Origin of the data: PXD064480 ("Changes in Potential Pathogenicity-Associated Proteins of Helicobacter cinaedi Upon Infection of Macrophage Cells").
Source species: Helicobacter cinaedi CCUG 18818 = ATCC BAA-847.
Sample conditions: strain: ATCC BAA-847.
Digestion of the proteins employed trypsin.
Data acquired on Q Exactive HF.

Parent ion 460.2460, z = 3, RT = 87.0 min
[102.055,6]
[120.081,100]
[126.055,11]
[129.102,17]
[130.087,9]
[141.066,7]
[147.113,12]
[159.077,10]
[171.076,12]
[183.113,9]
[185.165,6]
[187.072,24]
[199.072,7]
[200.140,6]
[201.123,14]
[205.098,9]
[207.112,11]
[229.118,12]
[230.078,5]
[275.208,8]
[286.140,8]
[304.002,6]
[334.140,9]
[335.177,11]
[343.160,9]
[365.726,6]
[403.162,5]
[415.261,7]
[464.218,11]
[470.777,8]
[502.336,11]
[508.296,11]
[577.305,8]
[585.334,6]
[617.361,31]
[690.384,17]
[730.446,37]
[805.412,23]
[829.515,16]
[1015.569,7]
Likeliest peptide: ESFGEVLDNLKK (prob. 0.99)
PTMs: none; Formula: C61H99N15O21; Explained intensity: 73%; Backbone bonds with an ion: 7 of 11; Source protein: Isoleucine--tRNA ligase (ileS, A0AAI8MPZ0); Location: 831-842
Interpreted peaks:
120.081: imm F
730.446: y6
617.361: y5
187.072: int(GE)
129.102: y1-H2O
829.515: y7
201.123: int(EV-CO)
229.118: int(EV)
147.113: y1
508.296: y9²⁺
502.336: y4
159.077: int(GE-CO)
334.140: int(FGE)
205.098: int(FG)
343.160: int(LDN)
130.087: y1-NH3
470.777: y8-H2O²⁺
275.208: y2
286.140: int(GEV)
415.261: y7²⁺
1015.569: y9
199.072: b2-H2O
102.055: a1
365.726: y6²⁺
230.078: int(DN)
403.162: b4-H2O